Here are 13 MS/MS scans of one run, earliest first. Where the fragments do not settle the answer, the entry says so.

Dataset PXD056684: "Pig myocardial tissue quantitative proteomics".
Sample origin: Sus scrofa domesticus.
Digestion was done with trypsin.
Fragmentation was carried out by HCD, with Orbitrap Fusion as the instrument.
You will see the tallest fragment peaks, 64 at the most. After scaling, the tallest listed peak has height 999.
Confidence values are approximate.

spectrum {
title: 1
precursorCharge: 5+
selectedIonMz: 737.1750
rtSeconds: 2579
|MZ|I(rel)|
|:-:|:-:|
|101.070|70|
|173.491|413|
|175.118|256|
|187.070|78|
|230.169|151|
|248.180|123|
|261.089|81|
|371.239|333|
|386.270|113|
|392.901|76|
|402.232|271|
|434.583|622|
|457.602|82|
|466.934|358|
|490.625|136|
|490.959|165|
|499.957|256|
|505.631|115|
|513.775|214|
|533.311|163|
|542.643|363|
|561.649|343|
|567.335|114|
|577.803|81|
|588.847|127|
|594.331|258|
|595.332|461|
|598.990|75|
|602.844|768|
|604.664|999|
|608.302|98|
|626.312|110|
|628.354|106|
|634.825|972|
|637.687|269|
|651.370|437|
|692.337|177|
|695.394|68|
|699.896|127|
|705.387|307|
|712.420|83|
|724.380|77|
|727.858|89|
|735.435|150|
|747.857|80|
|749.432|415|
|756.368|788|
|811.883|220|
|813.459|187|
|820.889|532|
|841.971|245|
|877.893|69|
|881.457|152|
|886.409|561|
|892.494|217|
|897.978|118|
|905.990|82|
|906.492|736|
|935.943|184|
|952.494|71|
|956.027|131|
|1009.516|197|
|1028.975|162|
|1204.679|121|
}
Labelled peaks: 175.118 (y1), 371.239 (y3), 712.420 (y6), 513.775 (y10 2+), 577.803 (y11 2+), 634.825 (y12 2+), 692.337 (y13 2+), 727.858 (y14 2+), 756.368 (y15 2+), 820.889 (y16 2+), 886.409 (y17 2+), 935.943 (y18 2+), 1028.975 (y20 2+), 567.335 (y5-NH3), 695.394 (y6-NH3), 881.457 (y8-NH3), 952.494 (y9-NH3), 1009.516 (y10-NH3), 626.312 (y12-NH3 2+), 747.857 (y15-NH3 2+), 811.883 (y16-H2O 2+), 877.893 (y17-NH3 2+), 608.302 (int PPVQGE), 101.070 (immonium Q), 230.169 (whole tag)
Interpretation: (tmt)-GRRP(ox)QYSNPPVQGEVMEGADNQGAGEQGRPVR
How sure: less likely
Close rivals: (tmt)-GRRPQYSNP(ox)PVQGEVMEGADNQGAGEQGRPVR [less likely]; (tmt)-GRRPQYSNPP(ox)VQGEVMEGADNQGAGEQGRPVR [less likely]
Precursor neutral mass: 3680.839 Da

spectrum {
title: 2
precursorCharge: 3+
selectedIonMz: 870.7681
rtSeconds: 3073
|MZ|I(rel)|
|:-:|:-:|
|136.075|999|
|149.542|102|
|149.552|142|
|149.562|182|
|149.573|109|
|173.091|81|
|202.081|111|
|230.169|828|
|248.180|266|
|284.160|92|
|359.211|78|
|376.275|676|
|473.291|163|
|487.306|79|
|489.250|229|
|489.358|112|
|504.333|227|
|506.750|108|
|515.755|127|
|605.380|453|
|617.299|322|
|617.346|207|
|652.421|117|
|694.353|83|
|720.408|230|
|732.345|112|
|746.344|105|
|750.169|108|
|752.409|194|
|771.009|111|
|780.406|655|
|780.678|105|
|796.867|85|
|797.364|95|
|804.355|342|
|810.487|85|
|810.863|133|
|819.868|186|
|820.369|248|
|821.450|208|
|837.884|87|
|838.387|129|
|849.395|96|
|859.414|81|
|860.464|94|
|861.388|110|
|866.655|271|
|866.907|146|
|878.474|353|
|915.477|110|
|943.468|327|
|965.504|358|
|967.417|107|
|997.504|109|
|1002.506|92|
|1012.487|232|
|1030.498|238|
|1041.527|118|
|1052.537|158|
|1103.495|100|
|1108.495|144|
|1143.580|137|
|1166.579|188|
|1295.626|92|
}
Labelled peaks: 376.275 (y1), 504.333 (y2), 605.380 (y3), 720.408 (y4), 821.450 (y5), 878.474 (y6), 965.504 (y7), 1052.537 (y8), 1166.579 (y9), 1295.626 (y10), 473.291 (b2), 617.346 (b4), 780.406 (b5), 943.468 (b6), 1030.498 (b7), 515.755 (b7 2+), 1143.580 (b8), 866.907 (b14 2+), 487.306 (y2-NH3), 860.464 (y6-H2O), 1012.487 (b7-H2O), 506.750 (b7-H2O 2+), 752.409 (a5), 915.477 (a6), 1002.506 (a7), 173.091 (int TA), 202.081 (int NS), 136.075 (immonium Y), 230.169 (whole tag)
Interpretation: K(tmt)DSGYYSLTAENSSGTDTQK(tmt)
How sure: almost certain
Error: -1.4 ppm
Cleavages seen: 16 of 19
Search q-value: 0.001
Precursor neutral mass: 2609.282 Da

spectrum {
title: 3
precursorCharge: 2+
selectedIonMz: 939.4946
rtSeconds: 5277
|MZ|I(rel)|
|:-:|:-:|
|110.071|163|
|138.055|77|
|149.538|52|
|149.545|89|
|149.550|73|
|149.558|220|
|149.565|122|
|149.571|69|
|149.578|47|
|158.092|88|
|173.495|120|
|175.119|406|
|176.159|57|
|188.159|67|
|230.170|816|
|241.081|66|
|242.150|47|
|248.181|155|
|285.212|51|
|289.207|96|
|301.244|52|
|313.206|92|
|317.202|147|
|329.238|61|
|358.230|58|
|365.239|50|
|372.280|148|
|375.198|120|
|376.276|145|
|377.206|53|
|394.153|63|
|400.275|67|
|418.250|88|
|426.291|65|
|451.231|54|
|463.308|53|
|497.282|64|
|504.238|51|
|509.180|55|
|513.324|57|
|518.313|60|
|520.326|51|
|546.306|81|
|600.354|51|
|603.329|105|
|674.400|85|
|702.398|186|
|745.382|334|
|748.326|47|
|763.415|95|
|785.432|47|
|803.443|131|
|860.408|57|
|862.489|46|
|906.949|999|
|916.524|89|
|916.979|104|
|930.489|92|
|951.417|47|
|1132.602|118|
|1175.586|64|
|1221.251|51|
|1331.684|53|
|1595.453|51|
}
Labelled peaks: 175.119 (y1), 375.198 (y3), 504.238 (y4), 745.382 (y6), 860.408 (y7), 1175.586 (y10), 1331.684 (y12), 317.202 (b1), 418.250 (b2), 546.306 (b3), 603.329 (b4), 702.398 (b5), 803.443 (b6), 916.524 (b7), 1132.602 (b9), 158.092 (y1-NH3), 785.432 (b6-H2O), 289.207 (a1), 518.313 (a3), 674.400 (a5), 230.170 (whole tag)
Interpretation: (tmt)-STQGVTLTDLQEAER at M+1
How sure: almost certain
Cleavages seen: 12 of 14
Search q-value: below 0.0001
Precursor neutral mass: 1876.975 Da (M+1 peak)

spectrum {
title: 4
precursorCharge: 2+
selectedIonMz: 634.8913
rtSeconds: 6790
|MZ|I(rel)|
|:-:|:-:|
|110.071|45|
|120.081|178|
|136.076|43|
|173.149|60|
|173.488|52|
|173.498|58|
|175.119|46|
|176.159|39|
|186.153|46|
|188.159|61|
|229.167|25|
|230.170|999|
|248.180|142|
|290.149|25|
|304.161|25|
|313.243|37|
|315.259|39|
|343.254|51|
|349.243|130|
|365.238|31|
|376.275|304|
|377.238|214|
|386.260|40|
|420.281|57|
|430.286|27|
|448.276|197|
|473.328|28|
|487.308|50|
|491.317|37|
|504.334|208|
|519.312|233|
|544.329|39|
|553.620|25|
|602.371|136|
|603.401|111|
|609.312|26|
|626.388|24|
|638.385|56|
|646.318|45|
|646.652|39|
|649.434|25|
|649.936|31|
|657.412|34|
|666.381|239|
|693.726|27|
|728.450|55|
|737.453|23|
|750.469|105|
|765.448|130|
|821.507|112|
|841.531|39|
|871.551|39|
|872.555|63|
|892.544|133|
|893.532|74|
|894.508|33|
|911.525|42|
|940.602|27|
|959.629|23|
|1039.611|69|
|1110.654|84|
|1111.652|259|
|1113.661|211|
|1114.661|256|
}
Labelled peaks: 376.275 (y1), 504.334 (y2), 603.401 (y3), 750.469 (y4), 821.507 (y5), 892.544 (y6), 377.238 (b1), 448.276 (b2), 519.312 (b3), 666.381 (b4), 765.448 (b5), 487.308 (y2-NH3), 349.243 (a1), 420.281 (a2), 491.317 (a3), 638.385 (a4), 737.453 (a5), 290.149 (int AAF), 120.081 (immonium F), 230.170 (whole tag)
Interpretation: (tmt)-FAAFVQK(tmt)
How sure: almost certain
Error: -1.1 ppm
Cleavages seen: 6 of 6
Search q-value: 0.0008
Precursor neutral mass: 1267.768 Da

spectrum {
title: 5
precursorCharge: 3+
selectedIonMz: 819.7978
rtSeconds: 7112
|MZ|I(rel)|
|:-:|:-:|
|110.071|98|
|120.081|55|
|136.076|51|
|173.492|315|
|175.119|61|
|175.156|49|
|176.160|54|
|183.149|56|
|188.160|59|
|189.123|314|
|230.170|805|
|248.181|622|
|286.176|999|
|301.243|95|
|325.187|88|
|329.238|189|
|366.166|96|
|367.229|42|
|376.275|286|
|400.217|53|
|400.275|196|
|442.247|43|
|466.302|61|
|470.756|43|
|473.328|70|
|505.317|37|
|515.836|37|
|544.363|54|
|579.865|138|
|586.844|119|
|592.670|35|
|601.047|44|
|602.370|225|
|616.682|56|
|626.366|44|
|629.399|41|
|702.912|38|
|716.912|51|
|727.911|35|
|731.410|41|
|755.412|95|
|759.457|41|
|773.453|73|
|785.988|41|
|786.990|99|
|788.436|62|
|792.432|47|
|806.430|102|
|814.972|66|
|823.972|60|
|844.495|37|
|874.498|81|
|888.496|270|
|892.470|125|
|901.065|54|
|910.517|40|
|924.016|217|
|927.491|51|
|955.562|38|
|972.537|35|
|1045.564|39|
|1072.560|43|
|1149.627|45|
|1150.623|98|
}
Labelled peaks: 376.275 (y1), 505.317 (y2), 602.370 (y3), 731.410 (y4), 844.495 (y5), 367.229 (b1), 586.844 (b6 2+), 806.430 (b9 2+), 927.491 (b11 2+), 110.071 (immonium H), 120.081 (immonium F), 136.076 (immonium Y), 230.170 (whole tag)
Interpretation: (tmt)-HSVFK(tmt)DFYELEPEK(tmt) at M+2
How sure: more likely than not
Precursor neutral mass: 2456.372 Da (M+2 peak)

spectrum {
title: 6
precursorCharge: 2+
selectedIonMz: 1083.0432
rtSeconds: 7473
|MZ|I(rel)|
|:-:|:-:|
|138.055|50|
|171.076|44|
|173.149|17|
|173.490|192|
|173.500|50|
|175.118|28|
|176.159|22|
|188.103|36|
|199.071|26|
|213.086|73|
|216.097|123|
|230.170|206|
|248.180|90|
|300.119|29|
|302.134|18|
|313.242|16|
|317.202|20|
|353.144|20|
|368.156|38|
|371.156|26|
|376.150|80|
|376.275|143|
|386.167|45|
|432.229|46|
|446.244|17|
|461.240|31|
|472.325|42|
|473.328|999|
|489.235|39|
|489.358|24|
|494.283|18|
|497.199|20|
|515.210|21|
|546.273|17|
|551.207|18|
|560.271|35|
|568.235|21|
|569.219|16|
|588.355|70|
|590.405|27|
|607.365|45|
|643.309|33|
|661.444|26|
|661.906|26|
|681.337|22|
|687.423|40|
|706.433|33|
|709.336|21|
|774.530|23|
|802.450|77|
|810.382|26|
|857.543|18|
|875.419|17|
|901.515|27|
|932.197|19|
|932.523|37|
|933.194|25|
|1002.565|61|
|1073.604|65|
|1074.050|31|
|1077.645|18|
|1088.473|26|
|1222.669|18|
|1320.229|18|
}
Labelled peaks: 376.275 (y1), 489.358 (y2), 590.405 (y3), 661.444 (y4), 774.530 (y5), 1077.645 (y8), 317.202 (b1), 432.229 (b2), 546.273 (b4), 709.336 (b5), 810.382 (b6), 1088.473 (b8), 681.337 (a5), 1074.050 (p-H2O 2+), 230.170 (whole tag)
Interpretation: (tmt)-SDGGYTYDTSDLATIK(tmt)
How sure: highly likely
Error: -10.3 ppm
Cleavages seen: 11 of 15
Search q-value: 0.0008
Precursor neutral mass: 2164.072 Da

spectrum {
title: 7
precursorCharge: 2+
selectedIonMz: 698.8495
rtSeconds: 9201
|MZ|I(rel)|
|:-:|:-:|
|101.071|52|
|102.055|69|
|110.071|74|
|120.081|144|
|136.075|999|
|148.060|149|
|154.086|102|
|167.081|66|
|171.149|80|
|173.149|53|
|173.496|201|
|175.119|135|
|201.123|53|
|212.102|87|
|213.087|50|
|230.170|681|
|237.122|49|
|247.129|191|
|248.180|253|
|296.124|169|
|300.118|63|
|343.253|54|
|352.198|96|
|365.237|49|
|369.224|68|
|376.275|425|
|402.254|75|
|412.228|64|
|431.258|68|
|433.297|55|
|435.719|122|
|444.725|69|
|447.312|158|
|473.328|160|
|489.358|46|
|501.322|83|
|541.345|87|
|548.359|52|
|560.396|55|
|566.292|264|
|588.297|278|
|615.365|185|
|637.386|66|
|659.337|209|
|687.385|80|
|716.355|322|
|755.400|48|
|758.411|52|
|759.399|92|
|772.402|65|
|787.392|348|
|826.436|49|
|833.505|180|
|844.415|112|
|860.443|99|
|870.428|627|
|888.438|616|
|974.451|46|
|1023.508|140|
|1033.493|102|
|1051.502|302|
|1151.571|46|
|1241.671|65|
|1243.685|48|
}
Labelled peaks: 148.060 (y1), 247.129 (y2), 588.297 (b3), 659.337 (b4), 716.355 (b5), 787.392 (b6), 888.438 (b7), 1051.502 (b8), 870.428 (b7-H2O), 1033.493 (b8-H2O), 759.399 (a6), 860.443 (a7), 1023.508 (a8), 102.055 (immonium E), 136.075 (immonium Y), 230.170 (whole tag)
Interpretation: (tmt)-WGDAGATYVVE
How sure: almost certain
Error: -2.1 ppm
Cleavages seen: 8 of 10
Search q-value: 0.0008
Precursor neutral mass: 1395.684 Da

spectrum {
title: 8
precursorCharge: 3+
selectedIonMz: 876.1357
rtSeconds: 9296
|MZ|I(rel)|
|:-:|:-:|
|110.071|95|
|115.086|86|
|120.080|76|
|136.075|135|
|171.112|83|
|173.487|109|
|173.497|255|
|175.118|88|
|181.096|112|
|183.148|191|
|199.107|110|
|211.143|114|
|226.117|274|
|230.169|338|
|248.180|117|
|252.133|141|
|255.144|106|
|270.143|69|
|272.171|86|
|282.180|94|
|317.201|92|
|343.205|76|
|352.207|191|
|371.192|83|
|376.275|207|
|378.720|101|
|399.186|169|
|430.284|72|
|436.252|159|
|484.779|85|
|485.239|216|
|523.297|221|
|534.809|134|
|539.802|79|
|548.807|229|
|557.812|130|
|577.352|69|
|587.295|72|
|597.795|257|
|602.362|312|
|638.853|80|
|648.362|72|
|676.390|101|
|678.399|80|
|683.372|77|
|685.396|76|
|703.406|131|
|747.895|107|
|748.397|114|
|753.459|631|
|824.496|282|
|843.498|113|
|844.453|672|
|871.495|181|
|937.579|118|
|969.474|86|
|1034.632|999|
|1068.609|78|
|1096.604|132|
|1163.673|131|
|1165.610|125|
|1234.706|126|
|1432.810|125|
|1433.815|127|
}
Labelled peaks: 175.118 (y1), 272.171 (y2), 343.205 (y3), 753.459 (y7), 824.496 (y8), 937.579 (y9), 1034.632 (y10), 1163.673 (y11), 1234.706 (y12), 1432.810 (y14), 969.474 (b6), 485.239 (b6 2+), 597.795 (b8 2+), 255.144 (y2-NH3), 602.362 (b3-H3PO4), 703.406 (b4-H3PO4), 352.207 (b4-H3PO4 2+), 871.495 (b6-H3PO4), 436.252 (b6-H3PO4 2+), 484.779 (b7-H3PO4 2+), 1096.604 (b8-H3PO4), 548.807 (b8-H3PO4 2+), 683.372 (b11-H3PO4 2+), 747.895 (b12-H3PO4 2+), 171.112 (int TP-CO), 181.096 (int TP-H2O), 183.148 (int PL-CO), 199.107 (int TP), 211.143 (int PL), 226.117 (int PQ), 252.133 (int TPA-H2O), 270.143 (int TPA), 282.180 (int PLA), 399.186 (int PTAE), 120.080 (immonium F), 230.169 (whole tag), 748.397 (b12-H3PO4 2+ isotope), 1433.815 (y14 isotope)
Interpretation: (tmt)-RFS(ph)TPAPQPTAEPLAPTVLAPR
How sure: more likely than not
Close rivals: (tmt)-RFST(ph)PAPQPTAEPLAPTVLAPR [less likely]
Precursor neutral mass: 2625.385 Da

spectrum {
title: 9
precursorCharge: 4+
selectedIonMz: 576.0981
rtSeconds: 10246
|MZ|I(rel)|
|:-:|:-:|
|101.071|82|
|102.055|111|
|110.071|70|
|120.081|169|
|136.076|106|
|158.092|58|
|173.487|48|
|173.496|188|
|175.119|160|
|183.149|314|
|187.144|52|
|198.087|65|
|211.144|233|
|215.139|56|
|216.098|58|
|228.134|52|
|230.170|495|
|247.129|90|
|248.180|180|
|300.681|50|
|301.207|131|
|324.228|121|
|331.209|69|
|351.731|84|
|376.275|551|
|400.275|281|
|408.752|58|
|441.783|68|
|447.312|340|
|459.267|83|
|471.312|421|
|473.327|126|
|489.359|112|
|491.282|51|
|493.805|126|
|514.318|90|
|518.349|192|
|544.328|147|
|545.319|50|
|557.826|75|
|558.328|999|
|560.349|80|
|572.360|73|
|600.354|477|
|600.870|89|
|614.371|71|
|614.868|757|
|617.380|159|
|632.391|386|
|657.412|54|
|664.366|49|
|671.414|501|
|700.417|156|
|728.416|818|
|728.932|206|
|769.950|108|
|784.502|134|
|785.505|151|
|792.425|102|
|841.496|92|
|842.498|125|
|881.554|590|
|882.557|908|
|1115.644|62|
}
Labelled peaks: 376.275 (y1), 447.312 (y2), 518.349 (y3), 632.391 (y4), 351.731 (b2 2+), 408.752 (b3 2+), 493.805 (b5 2+), 1115.644 (b6), 558.328 (b6 2+), 614.868 (b7 2+), 671.414 (b8 2+), 769.950 (b10-H2O 2+), 102.055 (immonium E), 230.170 (whole tag)
Interpretation: (tmt)-K(tmt)N(deam)NLGELINTLNAAK(tmt)
How sure: highly likely
Close rivals: (tmt)-K(tmt)NN(deam)LGELINTLNAAK(tmt) [less likely]
Error: -1.7 ppm
Cleavages seen: 10 of 14
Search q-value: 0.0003
Precursor neutral mass: 2300.363 Da

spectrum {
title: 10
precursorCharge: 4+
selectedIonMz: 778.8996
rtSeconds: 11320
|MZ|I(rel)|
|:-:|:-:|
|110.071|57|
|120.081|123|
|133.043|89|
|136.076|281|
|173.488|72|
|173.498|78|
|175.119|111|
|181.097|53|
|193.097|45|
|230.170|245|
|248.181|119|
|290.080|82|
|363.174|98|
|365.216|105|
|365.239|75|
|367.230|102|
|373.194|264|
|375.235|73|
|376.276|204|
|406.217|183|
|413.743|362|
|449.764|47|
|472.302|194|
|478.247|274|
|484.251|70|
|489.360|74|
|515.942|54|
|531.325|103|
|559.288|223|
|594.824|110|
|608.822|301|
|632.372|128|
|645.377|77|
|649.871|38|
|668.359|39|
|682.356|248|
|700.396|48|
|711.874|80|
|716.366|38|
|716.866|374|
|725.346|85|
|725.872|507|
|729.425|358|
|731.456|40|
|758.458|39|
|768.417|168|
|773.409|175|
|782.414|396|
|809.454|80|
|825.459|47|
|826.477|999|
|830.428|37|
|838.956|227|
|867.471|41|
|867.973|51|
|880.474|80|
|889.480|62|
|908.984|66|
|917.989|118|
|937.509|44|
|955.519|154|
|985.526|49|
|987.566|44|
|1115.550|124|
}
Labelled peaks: 175.119 (y1), 375.235 (y3), 531.325 (y5), 632.372 (y6), 729.425 (y7), 365.216 (y7 2+), 826.477 (y8), 413.743 (y8 2+), 955.519 (y9), 1115.550 (b8), 809.454 (y8-NH3), 937.509 (y9-H2O), 110.071 (immonium H), 120.081 (immonium F), 133.043 (immonium C(cam)), 136.076 (immonium Y), 230.170 (whole tag)
Interpretation: (tmt)-ARHGGEDYVFSLLTGYC(cam)EPPTGVSLR at M+2
How sure: highly likely
Cleavages seen: 8 of 25
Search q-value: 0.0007
Precursor neutral mass: 3111.569 Da (M+2 peak)

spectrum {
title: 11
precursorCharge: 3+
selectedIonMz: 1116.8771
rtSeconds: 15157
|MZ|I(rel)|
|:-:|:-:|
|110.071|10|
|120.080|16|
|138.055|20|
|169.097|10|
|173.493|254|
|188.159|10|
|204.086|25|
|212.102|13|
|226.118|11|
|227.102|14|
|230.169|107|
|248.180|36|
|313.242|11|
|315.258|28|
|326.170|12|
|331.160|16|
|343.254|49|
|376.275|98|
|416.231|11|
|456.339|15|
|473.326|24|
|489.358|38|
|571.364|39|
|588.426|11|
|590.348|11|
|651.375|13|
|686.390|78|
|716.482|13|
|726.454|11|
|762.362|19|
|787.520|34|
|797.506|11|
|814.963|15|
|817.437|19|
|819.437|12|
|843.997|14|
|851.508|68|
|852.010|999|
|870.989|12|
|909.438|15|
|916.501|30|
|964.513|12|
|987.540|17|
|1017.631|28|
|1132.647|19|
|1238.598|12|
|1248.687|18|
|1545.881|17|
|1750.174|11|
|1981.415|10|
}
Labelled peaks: 376.275 (y1), 343.254 (b1), 456.339 (b2), 571.364 (b3), 315.258 (a1), 230.169 (whole tag)
Interpretation: (tmt)-LIDETQDM(ox)LLEMLEDMTTGTESETK(tmt) at M+1
How sure: less likely
Close rivals: (tmt)-LIDETQDMLLEMLEDM(ox)TTGTESETK(tmt) at M+1 [less likely]; (tmt)-LIDETQDMLLEM(ox)LEDMTTGTESETK(tmt) at M+1 [less likely]
Precursor neutral mass: 3347.609 Da (M+1 peak)

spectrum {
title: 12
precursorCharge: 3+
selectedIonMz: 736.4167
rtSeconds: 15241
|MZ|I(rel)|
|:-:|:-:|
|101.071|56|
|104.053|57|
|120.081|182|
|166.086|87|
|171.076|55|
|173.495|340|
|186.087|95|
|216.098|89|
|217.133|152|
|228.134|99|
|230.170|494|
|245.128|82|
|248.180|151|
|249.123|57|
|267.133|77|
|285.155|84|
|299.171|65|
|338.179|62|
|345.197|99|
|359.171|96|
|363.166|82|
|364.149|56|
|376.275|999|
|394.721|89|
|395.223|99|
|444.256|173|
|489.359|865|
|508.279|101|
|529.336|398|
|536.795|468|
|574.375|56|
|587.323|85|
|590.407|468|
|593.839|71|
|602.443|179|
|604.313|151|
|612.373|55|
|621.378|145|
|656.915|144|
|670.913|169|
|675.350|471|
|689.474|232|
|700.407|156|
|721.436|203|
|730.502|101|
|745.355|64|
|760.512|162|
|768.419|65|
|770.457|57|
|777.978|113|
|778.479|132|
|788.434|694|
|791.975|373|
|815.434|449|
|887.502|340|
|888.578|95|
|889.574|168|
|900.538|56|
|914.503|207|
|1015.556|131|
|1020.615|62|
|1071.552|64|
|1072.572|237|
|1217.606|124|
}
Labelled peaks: 166.086 (y1), 267.133 (y2), 345.197 (b1), 587.323 (b3), 700.407 (b4), 529.336 (b5 2+), 621.378 (b7 2+), 670.913 (b8 2+), 791.975 (b10 2+), 249.123 (y2-H2O), 363.166 (y3-H2O), 364.149 (y3-NH3), 612.373 (b7-H2O 2+), 120.081 (immonium F), 230.170 (whole tag)
Interpretation: (tmt)-DIEIK(tmt)PSVELPFNTF
How sure: almost certain
Error: -0.4 ppm
Cleavages seen: 9 of 14
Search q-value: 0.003
Precursor neutral mass: 2206.228 Da

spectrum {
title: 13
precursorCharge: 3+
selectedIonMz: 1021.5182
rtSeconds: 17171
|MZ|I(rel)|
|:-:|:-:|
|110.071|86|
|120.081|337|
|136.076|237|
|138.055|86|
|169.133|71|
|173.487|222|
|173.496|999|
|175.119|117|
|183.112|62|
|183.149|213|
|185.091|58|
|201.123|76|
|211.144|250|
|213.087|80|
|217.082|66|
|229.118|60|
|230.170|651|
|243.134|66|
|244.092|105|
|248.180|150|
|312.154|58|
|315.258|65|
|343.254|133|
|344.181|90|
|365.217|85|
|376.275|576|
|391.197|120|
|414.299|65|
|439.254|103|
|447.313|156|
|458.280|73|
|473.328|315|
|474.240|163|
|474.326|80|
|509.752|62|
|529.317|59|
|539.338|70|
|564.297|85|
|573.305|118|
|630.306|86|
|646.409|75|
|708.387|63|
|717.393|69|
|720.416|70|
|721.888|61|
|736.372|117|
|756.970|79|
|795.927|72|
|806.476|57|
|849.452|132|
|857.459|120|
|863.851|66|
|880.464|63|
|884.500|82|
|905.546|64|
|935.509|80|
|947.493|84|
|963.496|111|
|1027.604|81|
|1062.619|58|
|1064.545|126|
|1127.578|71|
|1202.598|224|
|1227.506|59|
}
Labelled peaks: 175.119 (y1), 1202.598 (y11), 343.254 (b1), 458.280 (b2), 573.305 (b3), 736.372 (b4), 849.452 (b5), 963.496 (b6), 1064.545 (b7), 315.258 (a1), 136.076 (immonium Y), 230.170 (whole tag)
Interpretation: (tmt)-LDDYLNTPLLDEIDPNSAEELTVSR at M+1
How sure: highly likely
Cleavages seen: 9 of 24
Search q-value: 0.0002
Precursor neutral mass: 3061.533 Da (M+1 peak)